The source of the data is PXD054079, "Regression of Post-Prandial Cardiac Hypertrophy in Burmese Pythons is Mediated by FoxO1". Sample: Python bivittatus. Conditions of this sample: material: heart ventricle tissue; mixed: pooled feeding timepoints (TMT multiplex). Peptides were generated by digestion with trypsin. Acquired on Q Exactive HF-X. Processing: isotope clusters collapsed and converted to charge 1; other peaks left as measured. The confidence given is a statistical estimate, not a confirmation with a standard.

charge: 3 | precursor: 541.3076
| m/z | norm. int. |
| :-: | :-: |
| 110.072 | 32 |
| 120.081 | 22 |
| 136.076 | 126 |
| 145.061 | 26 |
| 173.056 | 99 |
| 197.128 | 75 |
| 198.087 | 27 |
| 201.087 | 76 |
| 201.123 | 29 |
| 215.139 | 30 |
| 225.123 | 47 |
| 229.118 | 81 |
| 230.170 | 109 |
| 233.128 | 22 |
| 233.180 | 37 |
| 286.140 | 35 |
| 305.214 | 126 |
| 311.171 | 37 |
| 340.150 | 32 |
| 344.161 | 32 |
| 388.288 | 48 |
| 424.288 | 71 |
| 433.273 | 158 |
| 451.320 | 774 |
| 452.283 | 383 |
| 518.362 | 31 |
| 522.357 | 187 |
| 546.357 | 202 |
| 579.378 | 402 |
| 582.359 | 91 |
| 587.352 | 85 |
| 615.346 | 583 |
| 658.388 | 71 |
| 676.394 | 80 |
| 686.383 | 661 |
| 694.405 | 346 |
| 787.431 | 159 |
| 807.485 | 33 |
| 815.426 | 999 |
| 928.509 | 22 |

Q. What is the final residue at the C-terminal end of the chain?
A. That is lysine (K).

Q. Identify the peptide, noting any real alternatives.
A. (tmtpro)-FYAEIDGAK(tmtpro) 99%

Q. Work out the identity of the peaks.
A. 120.081: imm. F, 136.076: imm. Y, 145.061: int(DG-28), 173.056: int(DG), 201.087: int(AE), 201.123: int(ID-28), 229.118: int(ID), 286.140: int(IDG), 305.214: cleaved tag, 424.288: a1, 451.320: y1, 452.283: b1, 522.357: y2, 579.378: y3, 587.352: a2, 615.346: b2, 658.388: a3, 676.394: y4-18, 686.383: b3, 694.405: y4, 787.431: a4, 807.485: y5, 815.426: b4, 928.509: b5

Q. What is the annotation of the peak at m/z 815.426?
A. The annotation at m/z 815.426 is b4, which stands for the first 4 residues (FYAE), charge 1+.

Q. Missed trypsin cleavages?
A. The peptide contains none.

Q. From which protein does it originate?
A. Laminin subunit alpha-4 (LAMA4, A0A9F2R0Q6), residues 563 to 571.